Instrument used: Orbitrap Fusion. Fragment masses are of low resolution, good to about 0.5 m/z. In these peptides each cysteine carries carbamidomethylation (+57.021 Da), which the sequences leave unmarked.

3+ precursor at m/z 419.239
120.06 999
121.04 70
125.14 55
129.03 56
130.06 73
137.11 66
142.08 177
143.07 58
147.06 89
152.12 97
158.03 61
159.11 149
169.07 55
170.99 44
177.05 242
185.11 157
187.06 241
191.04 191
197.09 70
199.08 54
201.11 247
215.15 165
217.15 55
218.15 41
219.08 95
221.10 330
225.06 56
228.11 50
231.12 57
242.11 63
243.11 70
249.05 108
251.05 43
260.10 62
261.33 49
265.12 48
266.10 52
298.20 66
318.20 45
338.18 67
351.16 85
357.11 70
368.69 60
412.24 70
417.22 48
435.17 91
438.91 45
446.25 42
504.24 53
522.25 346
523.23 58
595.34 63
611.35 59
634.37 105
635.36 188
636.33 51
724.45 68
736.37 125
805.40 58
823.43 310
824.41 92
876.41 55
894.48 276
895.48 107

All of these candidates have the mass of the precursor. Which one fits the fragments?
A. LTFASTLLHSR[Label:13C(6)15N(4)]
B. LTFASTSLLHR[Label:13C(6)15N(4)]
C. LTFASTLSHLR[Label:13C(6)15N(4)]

Select C (LTFASTLSHLR[Label:13C(6)15N(4)]). Matches among the b and y ions: 11 for A, 11 for B and 14 for C.

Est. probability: 0.99
Ion assignments:
y1 +R[Label:13C(6)15N(4)] 185.11
y2 +L 298.20
y3 +H 435.17
y4 +S 522.25
y5 +L 635.36
y5 2+ 318.20
y6 +T 736.37
y6 2+ 368.69
y7 +S 823.43
y7 2+ 412.24
y8 +A 894.48
b2 +LT 215.15
y3-H2O 417.22
y4-H2O 504.24
y7-H2O 805.40
b2-H2O 197.09
a2 187.06
immonium F 120.06
y4 isotope 523.23
y5 isotope 636.33
y7 isotope 824.41
y8 isotope 895.48